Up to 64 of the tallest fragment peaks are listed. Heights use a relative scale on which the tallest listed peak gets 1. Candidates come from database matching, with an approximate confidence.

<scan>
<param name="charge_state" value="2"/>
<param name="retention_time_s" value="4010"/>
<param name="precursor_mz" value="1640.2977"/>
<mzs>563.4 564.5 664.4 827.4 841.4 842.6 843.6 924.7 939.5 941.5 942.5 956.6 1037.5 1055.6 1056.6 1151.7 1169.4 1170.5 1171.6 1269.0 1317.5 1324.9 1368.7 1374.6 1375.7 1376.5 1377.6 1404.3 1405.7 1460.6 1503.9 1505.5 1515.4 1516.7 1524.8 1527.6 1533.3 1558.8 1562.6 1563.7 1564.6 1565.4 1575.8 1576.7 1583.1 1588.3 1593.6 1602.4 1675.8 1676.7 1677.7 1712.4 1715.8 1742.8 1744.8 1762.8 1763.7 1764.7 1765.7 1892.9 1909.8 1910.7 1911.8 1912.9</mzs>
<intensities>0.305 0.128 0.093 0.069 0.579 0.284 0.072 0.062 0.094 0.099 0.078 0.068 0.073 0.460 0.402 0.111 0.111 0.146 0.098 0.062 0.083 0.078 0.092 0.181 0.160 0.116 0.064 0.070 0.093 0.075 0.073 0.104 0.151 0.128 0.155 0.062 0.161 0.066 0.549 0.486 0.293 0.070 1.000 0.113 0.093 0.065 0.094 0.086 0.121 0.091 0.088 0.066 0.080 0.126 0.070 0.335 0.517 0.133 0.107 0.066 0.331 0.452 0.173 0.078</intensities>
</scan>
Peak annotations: y4 563.4, y6 +YD 841.4, y7 +D 956.6, y8 +V 1055.6, y9 +D 1170.5, y10 +F 1317.5, y11 +G 1374.6, y12 +M 1505.5, y13 +G 1562.6, y14 +L 1675.8, y15 +S 1762.8, y16 +F 1909.8, y26++ 1533.3, y27++ +V 1583.1, b8 941.5, b10 +N(deam)I 1169.4, y7-NH3 939.5, y8-H2O 1037.5, y15-H2O 1744.8, y16-NH3 1892.9, y4 iso1 564.5, y6 iso1 842.6, y9 iso1 1171.6, y11 iso1 1375.7, y13 iso1 1563.7, y14 iso1 1676.7, y16 iso1 1910.7
Proposed sequence: NVKENIQDN(deam)ISLFSLGMGFDVDYDFLKR picked at isotope +1
Conf.: fair, 70%
Not ruled out: NVKENIQ(deam)DNISLFSLGMGFDVDYDFLKR picked at isotope +1, speculative, 15%; none of these, speculative, 15%
Protein match: Inter-alpha-trypsin inhibitor heavy chain H2 (ITIH2, P19823)
Neutral mass: 3278.581 Da (M+1 peak)

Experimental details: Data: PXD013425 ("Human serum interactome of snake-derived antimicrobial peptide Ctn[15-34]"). Sampled organism(s): Homo sapiens. enzyme=trypsin. Instrument and fragmentation method: LTQ Orbitrap Velos, CID. Expect fragment mass errors of up to 0.5 m/z.